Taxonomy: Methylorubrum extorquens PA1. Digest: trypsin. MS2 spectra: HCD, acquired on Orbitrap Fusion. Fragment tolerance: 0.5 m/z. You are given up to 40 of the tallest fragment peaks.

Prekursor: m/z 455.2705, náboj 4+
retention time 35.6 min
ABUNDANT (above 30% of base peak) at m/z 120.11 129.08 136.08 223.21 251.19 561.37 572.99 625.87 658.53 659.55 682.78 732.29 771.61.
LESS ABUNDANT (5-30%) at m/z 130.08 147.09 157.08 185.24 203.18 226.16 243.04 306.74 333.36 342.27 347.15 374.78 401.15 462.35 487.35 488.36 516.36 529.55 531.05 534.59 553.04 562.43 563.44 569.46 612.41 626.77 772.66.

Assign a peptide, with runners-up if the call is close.
1. INKVLEGRPHIVDSIK [confident]

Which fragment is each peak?
- 129.08: y1-H2O
- 147.09: y1
- 347.15: y3
- 374.78: y10+++
- 462.35: y4
- 561.37: y5
- 572.99: b10++
- 625.87: y11++
- 682.78: y12++
- 732.29: y13++

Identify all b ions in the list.
b10.

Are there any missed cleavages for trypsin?
1, located after K3.

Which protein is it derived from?
Carbamoyl phosphate synthase large chain (carB, A0AAX3WIG1), residues 1075 to 1090; the same sequence is also encoded elsewhere (other genes: 1).

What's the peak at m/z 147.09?
The annotation at m/z 147.09 is y1, which stands for the last residue (K), charge 1+.